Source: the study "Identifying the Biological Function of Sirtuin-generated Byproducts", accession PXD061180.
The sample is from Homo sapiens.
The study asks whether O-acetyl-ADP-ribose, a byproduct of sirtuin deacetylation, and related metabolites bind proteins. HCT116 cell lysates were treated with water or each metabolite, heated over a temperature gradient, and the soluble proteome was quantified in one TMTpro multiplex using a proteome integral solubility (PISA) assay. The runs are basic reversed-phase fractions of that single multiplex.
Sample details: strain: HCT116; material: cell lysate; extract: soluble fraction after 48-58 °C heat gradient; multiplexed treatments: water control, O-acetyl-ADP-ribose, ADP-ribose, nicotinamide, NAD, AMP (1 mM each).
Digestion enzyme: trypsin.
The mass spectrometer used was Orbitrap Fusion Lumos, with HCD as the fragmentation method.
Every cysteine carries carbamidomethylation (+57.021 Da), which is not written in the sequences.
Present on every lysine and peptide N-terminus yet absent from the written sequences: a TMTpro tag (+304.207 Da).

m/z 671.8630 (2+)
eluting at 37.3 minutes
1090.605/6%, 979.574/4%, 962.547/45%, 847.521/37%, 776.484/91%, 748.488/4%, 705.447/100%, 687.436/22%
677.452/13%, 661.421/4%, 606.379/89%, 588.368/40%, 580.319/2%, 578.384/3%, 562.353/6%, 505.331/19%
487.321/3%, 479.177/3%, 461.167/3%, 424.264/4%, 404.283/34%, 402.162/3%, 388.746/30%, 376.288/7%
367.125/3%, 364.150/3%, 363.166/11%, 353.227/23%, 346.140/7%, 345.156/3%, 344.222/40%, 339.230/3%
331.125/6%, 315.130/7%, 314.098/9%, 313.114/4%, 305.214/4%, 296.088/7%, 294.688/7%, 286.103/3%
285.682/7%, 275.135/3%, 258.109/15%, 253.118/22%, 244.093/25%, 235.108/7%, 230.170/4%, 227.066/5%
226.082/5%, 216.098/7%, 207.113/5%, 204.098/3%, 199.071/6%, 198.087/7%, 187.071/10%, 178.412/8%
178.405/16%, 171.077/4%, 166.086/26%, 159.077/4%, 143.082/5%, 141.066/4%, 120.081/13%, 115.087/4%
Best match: VTTVAADQSF [almost certain, 99%]
Formula: C53[13C]7H96N12[15N]2O20
Calculated mass: 1341.7101 Da
Matched intensity: 75%
Cleavages seen: 9 of 9
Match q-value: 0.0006
Protein: Ephrin type-A receptor 1 (EPHA1, P21709)
Protein positions: 145-154
Species: Homo sapiens
Neutral mass: 1341.711 Da
Specificity: one end was not made by the enzyme
Order taken from the database: none
Peak identities:
b4: 705.447
b5: 776.484
b3: 606.379
b7: 962.547
b3-H2O: 588.368
b6: 847.521
b1: 404.283
y1: 166.086
internal DQ: 244.093
b4-H2O: 687.436
y2: 253.118
b2: 505.331
internal AAD: 258.109
a4: 677.452
imm F: 120.081
y3-H2O: 363.166
internal AD: 187.071
internal ADQ: 315.130
internal QS: 216.098
a1: 376.288
internal QS-H2O: 198.087
y2-H2O: 235.108
internal DQS: 331.125
b8: 1090.605
internal AA: 143.082
internal AD-CO: 159.077
tag ion: 305.214
internal AA-CO: 115.087
internal DQS-H2O: 313.114
a5: 748.488
a3: 578.384
b2-H2O: 487.321
internal ADQS: 402.162
y4-NH3: 479.177
y3-NH3: 364.150